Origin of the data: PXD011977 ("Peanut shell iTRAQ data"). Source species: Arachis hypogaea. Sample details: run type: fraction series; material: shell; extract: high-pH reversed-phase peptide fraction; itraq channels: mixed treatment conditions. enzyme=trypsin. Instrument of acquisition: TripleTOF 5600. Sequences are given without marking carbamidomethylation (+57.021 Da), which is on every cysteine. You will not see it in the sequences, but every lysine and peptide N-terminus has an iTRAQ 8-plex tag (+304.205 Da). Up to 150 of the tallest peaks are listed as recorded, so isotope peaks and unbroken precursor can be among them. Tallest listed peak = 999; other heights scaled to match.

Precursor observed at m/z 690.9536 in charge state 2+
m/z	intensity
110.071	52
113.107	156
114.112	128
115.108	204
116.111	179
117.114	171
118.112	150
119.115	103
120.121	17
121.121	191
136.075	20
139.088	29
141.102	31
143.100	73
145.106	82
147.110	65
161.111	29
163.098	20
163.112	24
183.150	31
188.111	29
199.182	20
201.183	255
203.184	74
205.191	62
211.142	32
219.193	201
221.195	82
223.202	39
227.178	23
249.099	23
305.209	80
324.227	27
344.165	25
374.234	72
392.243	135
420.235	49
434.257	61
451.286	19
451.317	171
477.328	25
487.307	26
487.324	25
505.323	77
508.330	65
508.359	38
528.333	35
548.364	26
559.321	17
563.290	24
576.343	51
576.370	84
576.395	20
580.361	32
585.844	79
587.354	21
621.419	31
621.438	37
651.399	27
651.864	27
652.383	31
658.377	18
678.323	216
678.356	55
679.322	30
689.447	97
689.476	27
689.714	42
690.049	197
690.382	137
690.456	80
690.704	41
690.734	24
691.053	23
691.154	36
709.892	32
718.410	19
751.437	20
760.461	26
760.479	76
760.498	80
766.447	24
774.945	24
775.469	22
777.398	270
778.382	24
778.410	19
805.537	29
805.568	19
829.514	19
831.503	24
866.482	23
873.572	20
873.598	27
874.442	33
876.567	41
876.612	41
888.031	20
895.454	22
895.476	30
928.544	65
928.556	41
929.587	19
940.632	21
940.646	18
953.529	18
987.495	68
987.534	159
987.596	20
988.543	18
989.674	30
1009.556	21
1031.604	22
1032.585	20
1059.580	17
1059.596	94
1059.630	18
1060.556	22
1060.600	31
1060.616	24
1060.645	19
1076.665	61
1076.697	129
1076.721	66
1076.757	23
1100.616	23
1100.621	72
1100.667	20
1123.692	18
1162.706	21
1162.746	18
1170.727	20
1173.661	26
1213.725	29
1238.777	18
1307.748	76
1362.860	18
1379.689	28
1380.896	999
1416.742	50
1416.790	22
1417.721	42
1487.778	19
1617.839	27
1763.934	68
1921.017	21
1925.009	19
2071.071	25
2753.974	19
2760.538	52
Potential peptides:
1. SIALALGK (prob. 0.90)
Mods: only the fixed ones | Chemical formula: C49[13C]14H113N15[15N]2O16 | Calculated mass: 1379.8962 Da | Mass error: -2.5 ppm | Share of listed intensity explained: 36% | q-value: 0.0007 | Observed mass: 1379.893 Da | Residues the ladder does not order: L4-A5
Assigned peaks:
451.32,y1+
508.33,y2+
621.42,y3+
805.54,y5+
876.57,y6+
989.67,y7+
392.24,b1+
505.32,b2+
576.37,b3+
760.48,b5+
873.57,b6+
487.32,b2-H2O+
477.33,a2+
548.36,a3+
1380.90,p+
305.21,intact tag
113.11,tag reporter
114.11,tag reporter
115.11,tag reporter
116.11,tag reporter
117.11,tag reporter
118.11,tag reporter
119.12,tag reporter
120.12,tag reporter
121.12,tag reporter